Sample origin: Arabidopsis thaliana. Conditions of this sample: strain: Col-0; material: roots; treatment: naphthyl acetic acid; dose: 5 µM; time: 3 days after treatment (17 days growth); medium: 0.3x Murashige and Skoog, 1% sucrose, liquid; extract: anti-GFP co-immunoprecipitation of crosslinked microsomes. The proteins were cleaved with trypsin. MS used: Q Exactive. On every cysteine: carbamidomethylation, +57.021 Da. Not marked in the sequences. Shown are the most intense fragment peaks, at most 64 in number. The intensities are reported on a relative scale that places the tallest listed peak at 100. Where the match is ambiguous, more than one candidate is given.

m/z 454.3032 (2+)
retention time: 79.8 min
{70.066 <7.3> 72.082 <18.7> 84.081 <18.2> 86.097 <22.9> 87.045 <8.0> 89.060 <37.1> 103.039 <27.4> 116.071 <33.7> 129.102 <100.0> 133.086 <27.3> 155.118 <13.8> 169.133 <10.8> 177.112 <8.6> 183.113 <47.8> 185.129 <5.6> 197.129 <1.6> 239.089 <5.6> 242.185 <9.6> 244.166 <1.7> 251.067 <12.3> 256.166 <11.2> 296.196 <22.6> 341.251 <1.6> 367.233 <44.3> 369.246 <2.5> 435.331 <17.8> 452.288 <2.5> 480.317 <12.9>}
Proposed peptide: (+26)-VGLALALKP
Reliability: 90%
Next best: nothing close
Theoretical neutral mass: 906.5902 Da
Matched intensity: 51%
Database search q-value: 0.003
Observed mass: 906.592 Da
Peak labels: 116.071: y1 | 244.166: y2 | 183.113: b2 | 296.196: b3 | 367.233: b4 | 480.317: b5 | 155.118: a2 | 185.129: int. LA | 242.185: int. LK | 256.166: int. ALA | 369.246: int. LALA | 70.066: immonium P | 72.082: immonium V | 84.081: immonium K-NH3 | 86.097: immonium L/I